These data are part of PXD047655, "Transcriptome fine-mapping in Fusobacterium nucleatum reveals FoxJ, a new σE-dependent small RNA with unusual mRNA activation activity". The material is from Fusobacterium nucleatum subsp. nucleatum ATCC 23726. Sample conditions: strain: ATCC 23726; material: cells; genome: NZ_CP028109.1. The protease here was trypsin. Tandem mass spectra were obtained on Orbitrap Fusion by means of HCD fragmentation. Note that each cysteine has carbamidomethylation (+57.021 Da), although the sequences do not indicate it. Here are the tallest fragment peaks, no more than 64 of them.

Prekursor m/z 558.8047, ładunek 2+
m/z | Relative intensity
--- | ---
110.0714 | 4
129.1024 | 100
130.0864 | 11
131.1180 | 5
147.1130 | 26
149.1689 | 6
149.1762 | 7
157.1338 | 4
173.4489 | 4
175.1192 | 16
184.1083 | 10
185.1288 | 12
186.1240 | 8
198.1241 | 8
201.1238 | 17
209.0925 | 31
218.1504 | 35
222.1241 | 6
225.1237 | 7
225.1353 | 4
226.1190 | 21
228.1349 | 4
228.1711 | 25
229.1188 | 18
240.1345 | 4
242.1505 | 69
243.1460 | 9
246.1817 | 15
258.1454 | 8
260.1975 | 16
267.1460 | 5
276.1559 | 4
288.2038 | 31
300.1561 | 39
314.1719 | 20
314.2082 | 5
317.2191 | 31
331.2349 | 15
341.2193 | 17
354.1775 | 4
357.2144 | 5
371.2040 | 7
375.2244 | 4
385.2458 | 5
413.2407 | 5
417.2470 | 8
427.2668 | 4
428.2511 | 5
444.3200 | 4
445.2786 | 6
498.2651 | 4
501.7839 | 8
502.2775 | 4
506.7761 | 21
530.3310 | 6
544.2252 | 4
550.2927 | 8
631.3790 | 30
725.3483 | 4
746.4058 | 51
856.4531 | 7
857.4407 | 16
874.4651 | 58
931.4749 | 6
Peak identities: 175.1192 [y1]; 288.2038 [y2]; 417.2470 [y3]; 530.3310 [y4]; 631.3790 [y5]; 746.4058 [y6]; 874.4651 [y7]; 501.7839 [y8^2+]; 243.1460 [b2]; 371.2040 [b3]; 856.4531 [y7-18]; 857.4407 [y7-17]; 225.1353 [b2-18]; 226.1190 [b2-17]; 354.1775 [b3-17]; 550.2927 [precursor-17^2+]
First choice: NKQDTIEIR
P(correct): 0.99
Mods: none
Theoretical neutral mass: 1115.5935 Da
Precursor mass error: +1.2 ppm
Matched intensity: 29%
Bonds covered: 8 of 8
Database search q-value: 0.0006
Protein match: Ribosome maturation factor RimM (rimM, Q8RGK8)
Protein positions: 70-78
Taxon: Fusobacterium nucleatum